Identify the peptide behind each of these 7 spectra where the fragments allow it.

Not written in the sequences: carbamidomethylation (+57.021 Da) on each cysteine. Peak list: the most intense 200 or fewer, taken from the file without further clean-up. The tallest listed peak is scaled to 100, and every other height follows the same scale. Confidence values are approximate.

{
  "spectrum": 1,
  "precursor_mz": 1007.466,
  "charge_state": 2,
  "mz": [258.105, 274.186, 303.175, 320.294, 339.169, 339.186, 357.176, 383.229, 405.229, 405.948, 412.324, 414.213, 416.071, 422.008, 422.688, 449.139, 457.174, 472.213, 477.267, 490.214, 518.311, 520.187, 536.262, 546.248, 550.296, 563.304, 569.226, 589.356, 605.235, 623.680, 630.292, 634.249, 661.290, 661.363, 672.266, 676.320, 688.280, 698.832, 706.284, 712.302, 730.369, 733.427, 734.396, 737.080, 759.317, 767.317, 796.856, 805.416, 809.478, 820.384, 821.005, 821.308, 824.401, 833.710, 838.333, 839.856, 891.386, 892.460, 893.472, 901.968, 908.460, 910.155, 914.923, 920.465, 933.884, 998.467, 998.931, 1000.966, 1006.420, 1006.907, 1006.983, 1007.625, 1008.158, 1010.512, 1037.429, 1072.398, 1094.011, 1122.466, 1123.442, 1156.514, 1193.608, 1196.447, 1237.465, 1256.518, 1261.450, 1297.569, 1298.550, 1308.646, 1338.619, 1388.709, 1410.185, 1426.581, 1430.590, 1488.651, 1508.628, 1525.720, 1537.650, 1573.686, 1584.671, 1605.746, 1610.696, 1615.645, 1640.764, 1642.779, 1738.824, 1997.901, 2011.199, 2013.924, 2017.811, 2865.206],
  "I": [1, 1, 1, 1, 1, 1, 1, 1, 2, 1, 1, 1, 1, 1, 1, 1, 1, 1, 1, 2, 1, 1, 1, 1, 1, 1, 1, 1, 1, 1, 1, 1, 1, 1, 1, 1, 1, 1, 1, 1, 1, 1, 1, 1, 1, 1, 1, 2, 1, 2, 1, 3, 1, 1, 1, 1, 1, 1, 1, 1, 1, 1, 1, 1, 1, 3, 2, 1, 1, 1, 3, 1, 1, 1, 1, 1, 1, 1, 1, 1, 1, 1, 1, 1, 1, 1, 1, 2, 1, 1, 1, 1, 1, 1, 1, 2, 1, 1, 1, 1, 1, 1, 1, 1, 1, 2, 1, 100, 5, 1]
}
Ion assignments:
258.105  b3-H2O
274.186  y2
357.176  b4-H2O
405.229  y3
490.214  b5
518.311  y4
589.356  y5
605.235  b6
688.280  b7-H2O
706.284  b7
796.856  b15-NH3²⁺
805.416  y7
820.384  y14²⁺
821.308  b8
892.460  y8
998.467  parent-H2O²⁺
1122.466  b10
1193.608  y10
1308.646  y11
1738.824  y15
2013.924  parent
Sequence: STSVDDTDK(hib)SSSEAIMVR
Reliability: 0.35
Precursor neutral mass: 2012.917 Da

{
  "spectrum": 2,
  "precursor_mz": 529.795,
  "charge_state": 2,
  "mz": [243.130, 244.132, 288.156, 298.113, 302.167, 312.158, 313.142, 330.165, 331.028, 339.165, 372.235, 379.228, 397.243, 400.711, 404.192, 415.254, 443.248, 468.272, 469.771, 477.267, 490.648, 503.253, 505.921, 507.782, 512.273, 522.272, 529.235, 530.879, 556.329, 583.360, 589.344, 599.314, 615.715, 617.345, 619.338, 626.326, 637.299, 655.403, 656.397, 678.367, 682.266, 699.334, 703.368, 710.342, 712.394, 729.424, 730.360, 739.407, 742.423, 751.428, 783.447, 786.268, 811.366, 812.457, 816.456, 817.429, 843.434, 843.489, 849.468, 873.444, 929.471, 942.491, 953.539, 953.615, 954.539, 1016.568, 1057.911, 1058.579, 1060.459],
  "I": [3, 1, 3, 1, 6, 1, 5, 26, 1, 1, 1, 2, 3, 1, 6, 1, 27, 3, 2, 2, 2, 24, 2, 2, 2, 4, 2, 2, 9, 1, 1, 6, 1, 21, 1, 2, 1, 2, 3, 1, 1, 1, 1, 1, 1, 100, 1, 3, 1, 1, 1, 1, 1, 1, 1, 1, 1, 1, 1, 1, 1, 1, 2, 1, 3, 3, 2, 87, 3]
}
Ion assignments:
243.130  y4-H2O²⁺
302.167  a2
312.158  b2-H2O
313.142  b2-NH3
330.165  b2
404.192  y3
415.254  a3
443.248  b3
503.253  y4
556.329  b4
599.314  y5-NH3
655.403  b5
712.394  y6-NH3
729.424  y6
751.428  b6-H2O
1058.579  parent
Sequence: DK(hib)IIVNDR
Reliability: 0.90
Elemental formula: C45H79N13O16
Backbone bonds with an ion: 4 of 7
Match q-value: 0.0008
Precursor neutral mass: 1057.575 Da

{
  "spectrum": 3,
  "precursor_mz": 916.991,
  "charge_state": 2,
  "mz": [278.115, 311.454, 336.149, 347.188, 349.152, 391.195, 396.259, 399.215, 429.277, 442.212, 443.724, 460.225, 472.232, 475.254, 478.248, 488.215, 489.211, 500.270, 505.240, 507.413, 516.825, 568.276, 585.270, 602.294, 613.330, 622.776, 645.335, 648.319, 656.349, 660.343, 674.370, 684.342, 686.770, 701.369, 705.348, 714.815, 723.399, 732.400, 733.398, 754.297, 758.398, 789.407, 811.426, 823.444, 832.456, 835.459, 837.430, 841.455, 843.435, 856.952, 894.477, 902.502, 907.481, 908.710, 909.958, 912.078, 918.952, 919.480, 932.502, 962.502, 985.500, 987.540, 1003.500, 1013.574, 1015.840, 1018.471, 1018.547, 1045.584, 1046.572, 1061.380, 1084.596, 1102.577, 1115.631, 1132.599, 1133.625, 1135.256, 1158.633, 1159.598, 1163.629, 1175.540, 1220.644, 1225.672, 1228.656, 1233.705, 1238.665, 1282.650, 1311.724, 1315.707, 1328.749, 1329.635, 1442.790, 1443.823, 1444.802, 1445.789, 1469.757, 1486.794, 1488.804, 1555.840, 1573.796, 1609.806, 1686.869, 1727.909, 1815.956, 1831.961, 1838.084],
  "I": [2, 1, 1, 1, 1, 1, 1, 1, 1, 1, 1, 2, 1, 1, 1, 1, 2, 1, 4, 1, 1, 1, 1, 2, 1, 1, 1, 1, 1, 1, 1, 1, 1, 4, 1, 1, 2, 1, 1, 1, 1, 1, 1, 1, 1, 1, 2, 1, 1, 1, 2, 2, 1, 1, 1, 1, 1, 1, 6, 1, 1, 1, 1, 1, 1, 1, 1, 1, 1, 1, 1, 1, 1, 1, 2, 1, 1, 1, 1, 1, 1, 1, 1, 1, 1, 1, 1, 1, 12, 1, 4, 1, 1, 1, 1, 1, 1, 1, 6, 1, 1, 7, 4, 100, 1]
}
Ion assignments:
278.115  b2
347.188  y3
391.195  b3
475.254  y4
488.215  b4-NH3
505.240  b4
585.270  b5-NH3
602.294  b5
684.342  b6-NH3
701.369  b6
732.400  y6
835.459  y15²⁺
932.502  y8
985.500  b9-NH3
1045.584  y9
1132.599  y10
1158.633  b11
1311.724  y12-NH3
1328.749  y12
1442.790  y13
1469.757  b13-NH3
1486.794  b13
1686.869  b15
Sequence: YNINPVSLTVGK(lac)QEAK
Reliability: 0.35
Precursor neutral mass: 1831.967 Da

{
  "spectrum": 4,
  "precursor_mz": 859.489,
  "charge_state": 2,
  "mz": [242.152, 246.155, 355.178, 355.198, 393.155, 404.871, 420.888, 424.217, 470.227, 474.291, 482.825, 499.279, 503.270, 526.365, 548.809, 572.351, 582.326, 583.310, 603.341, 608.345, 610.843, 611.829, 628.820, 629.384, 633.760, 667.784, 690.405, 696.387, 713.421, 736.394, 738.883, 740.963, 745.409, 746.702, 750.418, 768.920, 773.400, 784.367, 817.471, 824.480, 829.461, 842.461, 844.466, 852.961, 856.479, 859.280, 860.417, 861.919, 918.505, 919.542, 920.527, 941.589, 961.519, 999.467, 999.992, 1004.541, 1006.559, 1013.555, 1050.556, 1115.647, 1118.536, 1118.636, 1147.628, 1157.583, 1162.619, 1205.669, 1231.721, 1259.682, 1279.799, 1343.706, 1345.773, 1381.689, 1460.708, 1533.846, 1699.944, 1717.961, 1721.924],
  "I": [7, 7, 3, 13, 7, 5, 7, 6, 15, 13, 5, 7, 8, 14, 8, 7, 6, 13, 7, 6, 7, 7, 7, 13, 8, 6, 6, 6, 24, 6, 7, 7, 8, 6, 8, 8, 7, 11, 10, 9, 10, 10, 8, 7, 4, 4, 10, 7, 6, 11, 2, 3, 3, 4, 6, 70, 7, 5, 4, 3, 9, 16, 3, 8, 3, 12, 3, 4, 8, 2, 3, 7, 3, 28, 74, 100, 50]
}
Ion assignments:
355.198  b4-H2O
470.227  b5-NH3
474.291  y4
503.270  y8²⁺
582.326  b6-H2O
583.310  b6-NH3
603.341  y5
696.387  b7-NH3
713.421  b7
817.471  y6
918.505  y7
1115.647  b10
1118.636  y9
1231.721  y10
1345.773  y11
1533.846  y13
1717.961  parent
Sequence: ALTSNLLSTK(hib)EDLVK
Reliability: 0.90
Elemental formula: C75H132N18O27
Backbone bonds with an ion: 9 of 14
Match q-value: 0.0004
Precursor neutral mass: 1716.963 Da

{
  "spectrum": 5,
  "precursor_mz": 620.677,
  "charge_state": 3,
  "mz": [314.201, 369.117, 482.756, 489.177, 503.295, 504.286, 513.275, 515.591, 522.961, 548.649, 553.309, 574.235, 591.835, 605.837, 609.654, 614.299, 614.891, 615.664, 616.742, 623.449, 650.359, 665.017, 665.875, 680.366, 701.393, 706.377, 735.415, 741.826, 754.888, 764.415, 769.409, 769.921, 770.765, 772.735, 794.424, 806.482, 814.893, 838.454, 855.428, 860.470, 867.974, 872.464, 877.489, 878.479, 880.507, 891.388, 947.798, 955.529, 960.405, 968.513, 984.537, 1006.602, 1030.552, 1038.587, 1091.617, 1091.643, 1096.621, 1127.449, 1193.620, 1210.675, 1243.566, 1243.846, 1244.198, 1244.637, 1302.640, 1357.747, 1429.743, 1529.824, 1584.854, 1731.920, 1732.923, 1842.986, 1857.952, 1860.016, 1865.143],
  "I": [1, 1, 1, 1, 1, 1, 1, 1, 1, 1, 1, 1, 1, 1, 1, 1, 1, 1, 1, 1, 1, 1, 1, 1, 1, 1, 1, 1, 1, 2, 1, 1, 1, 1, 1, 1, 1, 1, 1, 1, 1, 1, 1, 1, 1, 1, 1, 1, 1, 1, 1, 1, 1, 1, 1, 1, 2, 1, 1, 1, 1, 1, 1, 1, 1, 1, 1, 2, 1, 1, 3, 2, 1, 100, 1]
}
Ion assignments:
503.295  y5
504.286  b4
605.837  b10²⁺
650.359  y6
706.377  b12-NH3²⁺
764.415  y7
769.409  b7
860.470  y8-NH3
877.489  y8
1091.617  y9
1096.621  b9
1193.620  b10-NH3
1210.675  b10
1357.747  b11
1584.854  y14
1731.920  y15
1860.016  parent
Sequence: KFLDAGHK(hib)LNFAVASR
Reliability: 0.30
Could also be: K(hib)FLDAGHKLNFAVASR, probability 0.05
These differ only in where the modification sits.
Precursor neutral mass: 1859.009 Da

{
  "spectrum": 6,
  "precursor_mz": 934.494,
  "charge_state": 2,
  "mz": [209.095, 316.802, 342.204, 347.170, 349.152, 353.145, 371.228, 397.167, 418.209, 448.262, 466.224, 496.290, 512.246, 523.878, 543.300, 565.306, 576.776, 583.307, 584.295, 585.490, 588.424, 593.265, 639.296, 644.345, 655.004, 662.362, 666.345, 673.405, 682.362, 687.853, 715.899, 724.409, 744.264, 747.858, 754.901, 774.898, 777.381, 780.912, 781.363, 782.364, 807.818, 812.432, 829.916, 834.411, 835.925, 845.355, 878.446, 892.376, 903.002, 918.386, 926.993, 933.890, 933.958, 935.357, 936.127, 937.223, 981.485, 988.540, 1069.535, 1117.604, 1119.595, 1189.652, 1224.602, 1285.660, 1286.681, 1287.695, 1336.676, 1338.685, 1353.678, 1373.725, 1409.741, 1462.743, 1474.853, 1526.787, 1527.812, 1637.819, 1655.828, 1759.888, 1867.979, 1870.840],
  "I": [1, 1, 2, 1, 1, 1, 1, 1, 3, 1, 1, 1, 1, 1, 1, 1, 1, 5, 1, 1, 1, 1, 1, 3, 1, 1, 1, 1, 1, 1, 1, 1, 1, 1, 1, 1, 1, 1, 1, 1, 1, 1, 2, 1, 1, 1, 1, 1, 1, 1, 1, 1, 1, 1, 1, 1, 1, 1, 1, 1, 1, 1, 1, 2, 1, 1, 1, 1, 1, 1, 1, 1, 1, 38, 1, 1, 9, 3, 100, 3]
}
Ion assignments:
342.204  b3
347.170  y3
371.228  internal SGLL
418.209  y4
565.306  b6-H2O
583.307  b6
584.295  b11²⁺
662.362  b7-H2O
754.901  y15-H2O²⁺
780.912  b16-H2O²⁺
988.540  y9
1117.604  y10
1224.602  b12
1285.660  y12
1526.787  y15
1637.819  y16-H2O
1655.828  y16
1867.979  parent
Sequence: LVEPGSPAEK(lac)SGLLAGDR
Reliability: 0.40
Precursor neutral mass: 1866.973 Da

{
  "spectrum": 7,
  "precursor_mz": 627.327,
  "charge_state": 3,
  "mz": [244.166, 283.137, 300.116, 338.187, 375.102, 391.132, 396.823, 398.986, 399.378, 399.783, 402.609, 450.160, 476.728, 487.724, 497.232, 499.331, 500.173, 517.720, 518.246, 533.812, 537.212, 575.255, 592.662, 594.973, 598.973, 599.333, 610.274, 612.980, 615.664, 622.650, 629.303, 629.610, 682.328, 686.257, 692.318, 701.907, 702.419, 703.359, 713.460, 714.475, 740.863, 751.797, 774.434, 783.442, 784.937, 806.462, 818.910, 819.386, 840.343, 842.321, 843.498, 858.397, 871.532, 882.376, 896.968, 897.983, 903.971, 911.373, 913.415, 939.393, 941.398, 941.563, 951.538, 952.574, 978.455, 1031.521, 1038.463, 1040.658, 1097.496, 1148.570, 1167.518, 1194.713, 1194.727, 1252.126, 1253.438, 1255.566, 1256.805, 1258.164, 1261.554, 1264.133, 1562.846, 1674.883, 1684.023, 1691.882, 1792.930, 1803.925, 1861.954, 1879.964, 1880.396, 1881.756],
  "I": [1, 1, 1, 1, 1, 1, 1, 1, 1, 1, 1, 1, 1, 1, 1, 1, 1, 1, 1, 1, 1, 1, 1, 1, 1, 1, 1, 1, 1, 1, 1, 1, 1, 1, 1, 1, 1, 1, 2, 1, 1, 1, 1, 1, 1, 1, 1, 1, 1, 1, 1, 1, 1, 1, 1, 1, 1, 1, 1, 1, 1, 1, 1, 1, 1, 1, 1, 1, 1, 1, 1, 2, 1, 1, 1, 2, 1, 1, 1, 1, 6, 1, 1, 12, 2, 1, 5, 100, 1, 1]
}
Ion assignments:
244.166  y2
300.116  b3-H2O
499.331  y4
575.255  b11-H2O²⁺
686.257  b6
701.907  y12²⁺
713.460  y5
818.910  b14²⁺
896.968  y15²⁺
939.393  b9
1038.463  b10
1194.713  y10
1562.846  y13
1691.882  y14
1792.930  y15
1879.964  parent
Sequence: STECAHPGVVEK(hib)VRPK
Reliability: 0.35
Precursor neutral mass: 1878.959 Da

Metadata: The sample analysed here came from Mus musculus. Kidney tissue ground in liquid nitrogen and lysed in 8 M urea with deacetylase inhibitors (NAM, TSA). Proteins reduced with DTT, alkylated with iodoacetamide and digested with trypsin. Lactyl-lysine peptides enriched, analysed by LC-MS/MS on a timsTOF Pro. The protein sample was treated with trypsin for digestion. Recorded on timsTOF Pro. Processing: isotope clusters collapsed and converted to charge 1; other peaks left as measured.